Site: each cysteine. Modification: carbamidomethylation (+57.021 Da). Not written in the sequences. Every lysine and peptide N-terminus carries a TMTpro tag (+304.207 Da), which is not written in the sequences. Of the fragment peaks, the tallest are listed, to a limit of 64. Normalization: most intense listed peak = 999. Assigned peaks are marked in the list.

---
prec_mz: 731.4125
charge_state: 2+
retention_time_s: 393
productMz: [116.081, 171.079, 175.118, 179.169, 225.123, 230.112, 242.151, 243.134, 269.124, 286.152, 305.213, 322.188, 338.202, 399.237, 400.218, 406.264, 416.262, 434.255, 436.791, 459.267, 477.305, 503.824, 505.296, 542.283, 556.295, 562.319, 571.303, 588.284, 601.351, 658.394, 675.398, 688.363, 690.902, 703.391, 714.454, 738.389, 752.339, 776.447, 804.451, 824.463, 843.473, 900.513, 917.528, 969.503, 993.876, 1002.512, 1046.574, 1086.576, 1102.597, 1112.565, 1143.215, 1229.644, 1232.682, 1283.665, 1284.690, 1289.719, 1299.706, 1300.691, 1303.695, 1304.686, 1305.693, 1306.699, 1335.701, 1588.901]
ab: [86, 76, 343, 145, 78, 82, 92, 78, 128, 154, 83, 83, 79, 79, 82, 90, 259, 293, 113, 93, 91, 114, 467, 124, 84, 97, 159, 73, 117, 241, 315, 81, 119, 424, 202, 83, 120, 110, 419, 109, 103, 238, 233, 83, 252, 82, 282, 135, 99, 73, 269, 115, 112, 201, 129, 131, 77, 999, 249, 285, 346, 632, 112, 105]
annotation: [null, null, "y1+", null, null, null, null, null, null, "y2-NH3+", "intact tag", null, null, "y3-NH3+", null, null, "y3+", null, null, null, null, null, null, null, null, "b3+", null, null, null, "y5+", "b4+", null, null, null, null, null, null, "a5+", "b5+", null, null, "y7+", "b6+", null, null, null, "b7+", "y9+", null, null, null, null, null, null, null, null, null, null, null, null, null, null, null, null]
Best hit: AGEIELELQR
Match probability: 99%
Chemical formula: C57[13C]7H109N15[15N]2O21
Monoisotopic mass: 1460.8159 Da
Cleavages seen: 7 of 9
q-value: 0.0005
Source protein: Alanine aminotransferase 2 (GPT2, Q8TD30)
Protein positions: 72-81
Organism: Homo sapiens
Measured neutral mass: 1460.810 Da

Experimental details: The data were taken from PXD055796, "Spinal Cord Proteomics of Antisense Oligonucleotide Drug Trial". The sample was taken from Homo sapiens. Sample conditions: run type: fraction series; material: spinal cord tissue; extract: high-pH reversed-phase peptide fraction; fraction: 49. Digestion protease: trypsin. Mass spectrometer Orbitrap Astral, fragmentation HCD.